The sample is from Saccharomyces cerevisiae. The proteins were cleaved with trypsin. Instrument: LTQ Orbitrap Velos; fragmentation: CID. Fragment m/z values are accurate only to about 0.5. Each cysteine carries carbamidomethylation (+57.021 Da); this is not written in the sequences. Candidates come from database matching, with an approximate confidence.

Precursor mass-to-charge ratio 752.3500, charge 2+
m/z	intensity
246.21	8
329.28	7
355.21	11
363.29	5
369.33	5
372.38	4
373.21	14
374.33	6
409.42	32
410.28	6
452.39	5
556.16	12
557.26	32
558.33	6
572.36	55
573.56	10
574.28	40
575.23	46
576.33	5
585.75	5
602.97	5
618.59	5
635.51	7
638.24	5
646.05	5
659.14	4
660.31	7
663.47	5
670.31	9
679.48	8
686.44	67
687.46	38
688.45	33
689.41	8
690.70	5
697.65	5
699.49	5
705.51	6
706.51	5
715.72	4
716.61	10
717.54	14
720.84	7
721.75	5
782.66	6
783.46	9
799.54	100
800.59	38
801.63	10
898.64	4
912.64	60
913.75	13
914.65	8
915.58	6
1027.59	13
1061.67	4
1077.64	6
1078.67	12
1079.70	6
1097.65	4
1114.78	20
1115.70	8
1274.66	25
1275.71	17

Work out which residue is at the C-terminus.
The residue is arginine (R).

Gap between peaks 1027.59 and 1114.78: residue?
Gap of 87.19 observed, consistent with residue mass 87.03 for serine (S).

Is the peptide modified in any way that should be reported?
No, none.

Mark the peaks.
246.21 [y2], 372.38 [b3-H2O], 373.21 [b3-NH3], 409.42 [y3], 410.28 [y3 iso1], 572.36 [y4], 574.28 [b5-H2O], 575.23 [b5-NH3], 576.33 [b5-NH3 iso1], 686.44 [y5], 687.46 [y5 iso1], 705.51 [b6], 799.54 [y6], 800.59 [y6 iso1], 912.64 [y7], 913.75 [y7 iso1], 1027.59 [y8], 1077.64 [b9-H2O], 1078.67 [b9-NH3], 1079.70 [b9-NH3 iso1], 1097.65 [y9-NH3], 1114.78 [y9], 1115.70 [y9 iso1], 1274.66 [y10], 1275.71 [y10 iso1]

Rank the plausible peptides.
QTCSDILNYYAR (confident)

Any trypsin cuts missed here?
No.

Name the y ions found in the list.
y2, y3, y4, y5, y6, y7, y8, y9 and y10.

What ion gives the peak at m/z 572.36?
The signal at m/z 572.36 is annotated y4: the last 4 residues (YYAR), charge 1+.

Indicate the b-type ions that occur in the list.
b6.